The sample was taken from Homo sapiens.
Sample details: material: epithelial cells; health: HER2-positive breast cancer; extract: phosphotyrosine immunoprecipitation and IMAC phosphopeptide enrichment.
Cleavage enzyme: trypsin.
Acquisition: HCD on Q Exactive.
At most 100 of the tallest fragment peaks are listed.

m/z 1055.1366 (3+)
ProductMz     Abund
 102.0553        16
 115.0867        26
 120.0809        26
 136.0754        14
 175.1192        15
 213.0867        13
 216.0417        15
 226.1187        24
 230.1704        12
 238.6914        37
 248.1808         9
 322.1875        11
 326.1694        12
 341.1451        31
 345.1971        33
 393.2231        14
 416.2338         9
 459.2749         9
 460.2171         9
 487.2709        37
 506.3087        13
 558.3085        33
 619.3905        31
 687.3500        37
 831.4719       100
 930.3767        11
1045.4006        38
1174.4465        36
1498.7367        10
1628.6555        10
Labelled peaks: 175.1192: y1, 322.1875: y2, 393.2231: y3, 506.3087: y4, 619.3905: y5, 831.4719: y7, 345.1971: b1, 416.2338: b2, 487.2709: b3, 558.3085: b4, 687.3500: b5, 930.3767: b6, 1045.4006: b7, 1174.4465: b8, 459.2749: a3, 213.0867: internal DP, 226.1187: internal PQ, 326.1694: internal PDI, 341.1451: internal PQD, 102.0553: Imm-E, 120.0809: Imm-F, 136.0754: Imm-Y, 216.0417: Imm-Y(ph), 230.1704: cleaved tag
Peptide call: (+229.16)-DAAAEY(+79.97)DELAEPQDFQDDPDIIAFR
Posterior probability: 99%
Calculated monoisotopic mass: 3162.3910 Da | Precursor mass error: -0.9 ppm | Intensity explained: 85% | Cleavages seen: 14 of 24 | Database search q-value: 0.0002